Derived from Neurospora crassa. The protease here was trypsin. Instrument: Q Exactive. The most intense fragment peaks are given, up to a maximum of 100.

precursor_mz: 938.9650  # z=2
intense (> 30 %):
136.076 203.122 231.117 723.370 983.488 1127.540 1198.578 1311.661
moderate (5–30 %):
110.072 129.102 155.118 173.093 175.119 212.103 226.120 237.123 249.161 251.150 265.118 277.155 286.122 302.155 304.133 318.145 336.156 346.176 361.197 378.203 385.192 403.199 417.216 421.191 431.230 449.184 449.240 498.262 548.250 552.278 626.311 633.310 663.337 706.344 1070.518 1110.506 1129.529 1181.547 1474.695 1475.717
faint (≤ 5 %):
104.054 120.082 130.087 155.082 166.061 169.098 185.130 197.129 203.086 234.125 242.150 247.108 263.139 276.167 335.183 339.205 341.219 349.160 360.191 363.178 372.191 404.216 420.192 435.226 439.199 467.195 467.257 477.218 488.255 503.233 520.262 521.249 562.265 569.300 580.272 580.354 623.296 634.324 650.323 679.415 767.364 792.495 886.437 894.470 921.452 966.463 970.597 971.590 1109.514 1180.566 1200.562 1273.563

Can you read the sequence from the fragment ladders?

Precursor m/z 938.9650 at 2+ works out to 1875.915 Da neutral mass.

Reading from the C-terminal end, the y series starts at water plus a proton (19.018):
y1 175.119: +156.101 = R
y2 361.197: +186.078 = W
y3 498.262: +137.065 = H
y4 569.300: +71.038 = A
y5 626.311: +57.011 = G
y6 723.370: +97.059 = P
y7 886.437: +163.067 = Y
y8 983.488: +97.051 = P
y9 1070.518: +87.030 = S
y10 1127.540: +57.022 = G
y11 1198.578: +71.038 = A
y12 1311.661: +113.083 = L/I
Whole peptide (MH+) minus the last y ion: 565.26 = unidentified residues

b series | from N-terminus | start H+ (1.007):
b2 231.117: +230.110 = a gap that may be E + T, or M + V (this step gives no order)
b3 302.155: +71.038 = A
b4 403.199: +101.044 = T

Joining the ladders at b 403.199 and y 1311.661: 163.07 = Y

Partial sequence: [230.110 Da]ATYLAGSPYPGAHWR. Read L as L or I.

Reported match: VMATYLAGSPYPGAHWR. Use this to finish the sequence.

The gap of 230.110 is VM, calculated 230.109.
Whole peptide: calculated 1875.909 Da, measured 1875.915.

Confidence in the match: 99%
Peak labels:
y1: 175.119
y2: 361.197
y3: 498.262
y4: 569.300
y5: 626.311
y6: 723.370
y7: 886.437
y8: 983.488
y9: 1070.518
y10: 1127.540
y11: 1198.578
y12: 1311.661
b2: 231.117
b3: 302.155
b4: 403.199
y4-NH3: 552.278
y6-NH3: 706.344
y8-NH3: 966.463
y10-H2O: 1109.514
y10-NH3: 1110.506
y11-H2O: 1180.566
y11-NH3: 1181.547
b4-H2O: 385.192
b5-H2O: 548.250
a2: 203.122
internal PG: 155.082
internal AT: 173.093
internal LA: 185.130
internal MA: 203.086
internal PGA: 226.120
internal TY-CO: 237.123
internal LAG: 242.150
internal TY-H2O: 247.108
internal YL-CO: 249.161
internal TY: 265.118
internal YL: 277.155
internal MAT-H2O: 286.122
internal MAT: 304.133
internal YPG: 318.145
internal ATY: 336.156
internal TYL-H2O: 360.191
internal PGAH: 363.178
internal TYL: 378.203
internal ATYL: 449.240
internal MATY: 467.195
internal PYPGAH: 623.296
immonium M: 104.054
immonium H: 110.072
immonium Y: 136.076